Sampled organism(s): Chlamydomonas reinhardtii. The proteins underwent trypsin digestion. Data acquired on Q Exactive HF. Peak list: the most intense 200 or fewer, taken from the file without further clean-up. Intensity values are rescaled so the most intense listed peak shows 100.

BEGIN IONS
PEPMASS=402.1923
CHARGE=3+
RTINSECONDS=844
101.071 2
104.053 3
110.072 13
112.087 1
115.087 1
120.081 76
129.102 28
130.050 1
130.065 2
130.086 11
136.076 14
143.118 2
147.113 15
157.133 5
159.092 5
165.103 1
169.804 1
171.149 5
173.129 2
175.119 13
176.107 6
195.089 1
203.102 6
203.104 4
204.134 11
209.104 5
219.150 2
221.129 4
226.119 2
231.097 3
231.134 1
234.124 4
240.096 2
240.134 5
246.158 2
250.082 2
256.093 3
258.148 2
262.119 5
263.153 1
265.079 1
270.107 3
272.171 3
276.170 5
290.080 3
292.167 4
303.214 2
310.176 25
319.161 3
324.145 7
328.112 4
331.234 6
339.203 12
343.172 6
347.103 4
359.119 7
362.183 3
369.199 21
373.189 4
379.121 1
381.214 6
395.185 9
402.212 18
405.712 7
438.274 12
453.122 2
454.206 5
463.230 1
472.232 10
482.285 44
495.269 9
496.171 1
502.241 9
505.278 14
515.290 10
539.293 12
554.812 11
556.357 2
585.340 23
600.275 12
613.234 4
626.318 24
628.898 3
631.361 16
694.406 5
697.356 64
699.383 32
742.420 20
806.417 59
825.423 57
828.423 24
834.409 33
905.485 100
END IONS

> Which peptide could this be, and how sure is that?
1. FNDENFKYK (confidence 99%)

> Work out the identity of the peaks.
120.081: Imm-F, 699.383: y5, 129.102: y1-H2O, 310.176: y2, 828.423: y6, 585.340: y4, 147.113: y1, 136.076: Imm-Y, 438.274: y3, 130.086: y1-NH3, 472.232: y7 2+, 359.119: int NDE, 405.712: y6-H2O 2+, 262.119: b2, 292.167: y2-H2O, 234.124: a2

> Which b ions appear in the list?
b2.

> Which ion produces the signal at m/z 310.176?
The ion at m/z 310.176 is y2, corresponding to the last 2 residues (YK), charge 1+.